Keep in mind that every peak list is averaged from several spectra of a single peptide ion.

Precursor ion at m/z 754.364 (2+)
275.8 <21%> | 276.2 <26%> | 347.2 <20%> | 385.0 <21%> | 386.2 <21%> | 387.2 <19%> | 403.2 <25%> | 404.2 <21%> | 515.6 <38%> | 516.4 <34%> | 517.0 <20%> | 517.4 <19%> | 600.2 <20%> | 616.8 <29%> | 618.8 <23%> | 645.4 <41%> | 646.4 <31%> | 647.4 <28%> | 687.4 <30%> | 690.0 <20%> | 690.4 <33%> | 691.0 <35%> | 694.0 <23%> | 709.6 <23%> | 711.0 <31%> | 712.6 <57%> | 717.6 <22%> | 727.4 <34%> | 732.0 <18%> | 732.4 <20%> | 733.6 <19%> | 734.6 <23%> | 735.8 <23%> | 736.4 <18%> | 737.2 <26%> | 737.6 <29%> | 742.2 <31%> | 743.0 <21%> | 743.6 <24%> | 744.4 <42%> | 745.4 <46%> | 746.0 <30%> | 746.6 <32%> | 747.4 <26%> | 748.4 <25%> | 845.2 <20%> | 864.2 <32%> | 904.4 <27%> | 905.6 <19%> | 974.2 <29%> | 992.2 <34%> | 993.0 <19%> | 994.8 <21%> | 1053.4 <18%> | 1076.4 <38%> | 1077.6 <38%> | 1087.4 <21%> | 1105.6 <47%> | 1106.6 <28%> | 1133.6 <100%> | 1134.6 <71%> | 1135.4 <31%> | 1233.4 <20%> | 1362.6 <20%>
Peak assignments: y3 at 403.2; y5 at 645.4; y6 at 744.4; y7 at 904.4; y9 at 1076.4; y10 at 1133.6; y11 2+ at 616.8; y12 2+ at 690.4; b3 at 276.2; b11 at 1105.6; b12 at 1233.4; y12-NH3 at 1362.6; b11-H2O at 1087.4; a4 at 347.2; parent-H2O 2+ at 745.4; y7 13C at 905.6; b11 13C at 1106.6; y10 13C at 1134.6
Best hit: AGFVGGDC[+57.0215]VEIQQK [0.99]
Molecular formula: C64H102N18O22S
Theoretical neutral mass: 1506.7137 Da
Bond coverage: 9 of 13
Residues whose order the peaks leave open: A1-G2, G6-D7, E10-I11, Q13-K14

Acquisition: The analysed material came from Danio rerio. The spectra were recorded with CID fragmentation. Fragments were measured at unit resolution, so match them within 0.5 m/z.